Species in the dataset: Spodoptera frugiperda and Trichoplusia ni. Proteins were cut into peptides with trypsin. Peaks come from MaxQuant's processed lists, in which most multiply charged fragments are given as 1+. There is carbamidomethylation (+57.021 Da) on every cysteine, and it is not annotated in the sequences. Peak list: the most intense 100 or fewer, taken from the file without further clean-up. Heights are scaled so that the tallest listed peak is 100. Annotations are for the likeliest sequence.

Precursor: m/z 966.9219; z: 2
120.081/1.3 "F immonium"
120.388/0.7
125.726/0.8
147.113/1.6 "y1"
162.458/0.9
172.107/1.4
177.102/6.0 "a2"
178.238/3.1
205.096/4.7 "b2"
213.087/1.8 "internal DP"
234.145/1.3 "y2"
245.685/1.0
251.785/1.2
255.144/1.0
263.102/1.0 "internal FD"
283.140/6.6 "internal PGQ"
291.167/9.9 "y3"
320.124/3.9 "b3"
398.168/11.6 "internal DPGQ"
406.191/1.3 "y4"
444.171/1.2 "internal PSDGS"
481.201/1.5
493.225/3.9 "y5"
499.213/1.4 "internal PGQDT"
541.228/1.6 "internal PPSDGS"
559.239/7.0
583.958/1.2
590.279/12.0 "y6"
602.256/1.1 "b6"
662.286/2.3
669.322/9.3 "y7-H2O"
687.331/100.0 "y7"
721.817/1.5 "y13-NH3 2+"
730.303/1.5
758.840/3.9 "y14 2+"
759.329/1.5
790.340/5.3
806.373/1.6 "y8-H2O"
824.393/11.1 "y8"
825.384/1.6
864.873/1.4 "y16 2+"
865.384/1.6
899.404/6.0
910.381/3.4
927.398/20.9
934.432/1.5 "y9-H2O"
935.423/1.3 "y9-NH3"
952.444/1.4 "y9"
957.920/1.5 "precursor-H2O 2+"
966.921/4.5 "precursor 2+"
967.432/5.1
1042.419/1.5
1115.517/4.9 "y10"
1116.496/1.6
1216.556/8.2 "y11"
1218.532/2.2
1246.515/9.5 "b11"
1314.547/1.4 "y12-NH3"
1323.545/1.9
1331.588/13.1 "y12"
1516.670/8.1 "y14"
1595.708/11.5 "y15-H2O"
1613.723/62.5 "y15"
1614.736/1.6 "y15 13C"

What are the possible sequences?
GFDPGQDTYQHPPSDGSK
Est. probability: 99%
Also possible: none

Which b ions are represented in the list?
b2, b3, b6 and b11.

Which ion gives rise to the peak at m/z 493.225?
m/z 493.225 represents y5, namely the last 5 residues (SDGSK), charge 1+.

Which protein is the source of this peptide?
Aconitate hydratase, mitochondrial (LOC118264042, A0A9R0CX38, Spodoptera frugiperda), residues 542 to 559 (not unique: other genes encoding it, 1).

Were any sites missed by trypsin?
Missed sites: 0.